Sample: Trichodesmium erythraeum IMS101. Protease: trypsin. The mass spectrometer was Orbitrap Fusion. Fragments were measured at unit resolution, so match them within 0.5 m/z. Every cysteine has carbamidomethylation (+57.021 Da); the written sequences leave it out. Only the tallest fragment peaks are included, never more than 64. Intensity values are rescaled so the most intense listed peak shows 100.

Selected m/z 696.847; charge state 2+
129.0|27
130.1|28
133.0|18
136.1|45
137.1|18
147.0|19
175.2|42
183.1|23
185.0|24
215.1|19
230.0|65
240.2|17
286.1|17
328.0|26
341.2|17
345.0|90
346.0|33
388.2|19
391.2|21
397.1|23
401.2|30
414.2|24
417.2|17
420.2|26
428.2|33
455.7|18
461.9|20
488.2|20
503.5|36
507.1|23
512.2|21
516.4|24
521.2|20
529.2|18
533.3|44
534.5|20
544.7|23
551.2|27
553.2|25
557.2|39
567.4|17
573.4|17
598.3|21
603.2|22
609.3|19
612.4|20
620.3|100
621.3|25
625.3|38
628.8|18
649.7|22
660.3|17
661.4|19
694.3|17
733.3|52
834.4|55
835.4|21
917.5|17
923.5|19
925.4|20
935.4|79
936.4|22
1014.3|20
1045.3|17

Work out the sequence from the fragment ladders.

Precursor at m/z 696.847 and 2+, hence neutral mass 1391.679 Da.

y series, read from the C-terminus, beginning at water plus a proton (19.018):
y1 147.0: +128.0 = K/Q
y? 420.2: +273.2 = a gap, perhaps C(+57.02) + L/I, or S + W
y? 533.3: +113.1 = L/I
y? 620.3: +87.0 = S
y? 733.3: +113.0 = L/I
y? 834.4: +101.1 = T
y? 935.4: +101.0 = T
MH+ exceeds the last y ion by 457.3, corresponding to an unassigned stretch

Reading the b ions from the N-terminus, with a proton (1.007) as the start:
b2 230.0: +229.0 = a gap, perhaps D + N, or K/Q + T
b3 345.0: +115.0 = D
b? 660.3: +315.3 = a gap, perhaps E + W

Joining the ladders at b 345.0 and y 935.4: 113.3 = L/I

That gives (229.0 Da)DLTTLSL(273.2 Da)(K/Q); these steps do not settle the rest. L = Leu or Ile.

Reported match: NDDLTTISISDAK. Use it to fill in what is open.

229.0: ND, 229.070 by calculation
273.2: SDA, 273.096 by calculation
The peptide's calculated mass is 1391.678 Da.

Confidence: near certain, 99%
Interpreted peaks:
129.0 y1-H2O
147.0 y1
230.0 b2
328.0 b3-NH3
345.0 b3
420.2 y4
533.3 y5
534.5 y5 M+1
603.2 y6-NH3
620.3 y6
621.3 y6 M+1
660.3 b6
733.3 y7
834.4 y8
835.4 y8 M+1
917.5 y9-H2O
935.4 y9
936.4 y9 M+1